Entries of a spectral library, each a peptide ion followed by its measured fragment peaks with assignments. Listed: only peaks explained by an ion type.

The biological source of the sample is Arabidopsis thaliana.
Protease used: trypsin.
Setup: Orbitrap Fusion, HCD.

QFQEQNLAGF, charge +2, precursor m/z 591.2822
86.096 / 423 = imm L/I
101.071 / 68 = a1
120.081 / 678 = imm F
166.086 / 1000 = y1
223.108 / 886 = y2
248.141 / 90 = a2
276.137 / 123 = b2
387.169 / 217 = b3-NH3
516.205 / 105 = b4-NH3
533.233 / 138 = b4
661.286 / 134 = b5
757.335 / 190 = b6-H2O
758.316 / 275 = b6-NH3
775.339 / 419 = b6
871.397 / 241 = b7-NH3
Estimated probability: 99%

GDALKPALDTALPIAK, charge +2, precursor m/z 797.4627
129.102 / 580 = y1-H2O
130.085 / 29 = y1-NH3
147.112 / 47 = y1
169.098 / 27 = internal-PA
183.148 / 69 = internal-LP-CO
200.139 / 35 = y2-H2O
211.143 / 53 = internal-LP
216.097 / 45 = a3
218.149 / 165 = y2
226.080 / 29 = b3-H2O
242.185 / 115 = internal-LK
244.092 / 633 = b3
282.180 / 152 = internal-PAL
329.181 / 176 = a4
357.176 / 121 = b4
397.208 / 138 = internal-PALD
401.203 / 31 = internal-ALDT
410.276 / 47 = y4-H2O
428.286 / 484 = y4
491.762 / 30 = b10 2+
541.370 / 61 = y5
555.326 / 30 = y11 2+
569.292 / 198 = internal-PALDTA
612.400 / 33 = y6
619.379 / 107 = y12 2+
713.453 / 96 = y7
810.470 / 83 = y8-H2O
828.473 / 46 = y8
941.552 / 50 = y9
1012.604 / 50 = y10
1053.556 / 78 = b11
1109.652 / 1000 = y11
1166.634 / 140 = b12
1237.749 / 59 = y12
Estimated probability: 99%

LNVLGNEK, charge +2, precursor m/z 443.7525
84.080 / 133 = imm K-NH3
86.096 / 1000 = imm L/I
129.102 / 151 = y1-H2O
130.086 / 95 = y1-NH3
147.113 / 121 = y1
186.123 / 74 = internal-NV-CO
200.139 / 71 = a2
211.108 / 183 = b2-NH3
214.118 / 50 = internal-NV
228.134 / 682 = b2
258.145 / 109 = y2-H2O
276.155 / 77 = y2
285.157 / 76 = internal-LGN
327.204 / 56 = b3
373.174 / 53 = y3-NH3
390.200 / 110 = y3
430.195 / 68 = y4-NH3
447.219 / 622 = y4
560.304 / 538 = y5
659.373 / 270 = y6
756.385 / 61 = y7-NH3
773.412 / 149 = y7
Estimated probability: 99%